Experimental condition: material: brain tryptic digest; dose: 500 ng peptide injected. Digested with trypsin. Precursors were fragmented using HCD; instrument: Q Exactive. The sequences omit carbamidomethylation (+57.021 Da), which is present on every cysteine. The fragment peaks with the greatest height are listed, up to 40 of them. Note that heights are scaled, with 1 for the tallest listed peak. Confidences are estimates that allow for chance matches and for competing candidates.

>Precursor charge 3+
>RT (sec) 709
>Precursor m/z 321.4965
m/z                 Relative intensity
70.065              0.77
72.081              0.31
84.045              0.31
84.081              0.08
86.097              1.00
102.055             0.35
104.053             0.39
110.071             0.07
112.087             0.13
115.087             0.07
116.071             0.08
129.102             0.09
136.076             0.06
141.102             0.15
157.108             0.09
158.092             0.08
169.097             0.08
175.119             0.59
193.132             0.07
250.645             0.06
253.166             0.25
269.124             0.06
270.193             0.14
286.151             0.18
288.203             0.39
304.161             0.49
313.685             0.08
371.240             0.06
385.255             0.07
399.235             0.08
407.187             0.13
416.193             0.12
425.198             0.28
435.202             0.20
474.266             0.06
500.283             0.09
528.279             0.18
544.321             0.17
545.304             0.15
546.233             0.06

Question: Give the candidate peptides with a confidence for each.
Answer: LREEMER (confidence 99%)

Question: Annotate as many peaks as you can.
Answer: 175.119 (y1) | 304.161 (y2) | 435.202 (y3) | 425.198 (y6(2+)) | 270.193 (b2) | 399.235 (b3) | 528.279 (b4) | 157.108 (y1-18) | 158.092 (y1-17) | 286.151 (y2-18) | 546.233 (y4-18) | 416.193 (y6-18(2+)) | 253.166 (b2-17) | 371.240 (a3) | 500.283 (a4) | 84.045 (immonium E-18) | 86.097 (immonium L/I) | 102.055 (immonium E) | 104.053 (immonium M) | 112.087 (immonium R-17)

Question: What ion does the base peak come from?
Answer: Ion immonium L/I is the peak at m/z 86.097: the immonium ion of leucine or isoleucine.

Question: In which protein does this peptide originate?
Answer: Dynamin-1 (Dnm1, P39053), residues 452 to 458 (other genes whose proteins hold it: 1).

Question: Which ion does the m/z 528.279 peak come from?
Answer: m/z 528.279: b4, the first 4 residues (LREE), charge 1+.

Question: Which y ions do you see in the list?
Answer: y1, y2, y3 and y6.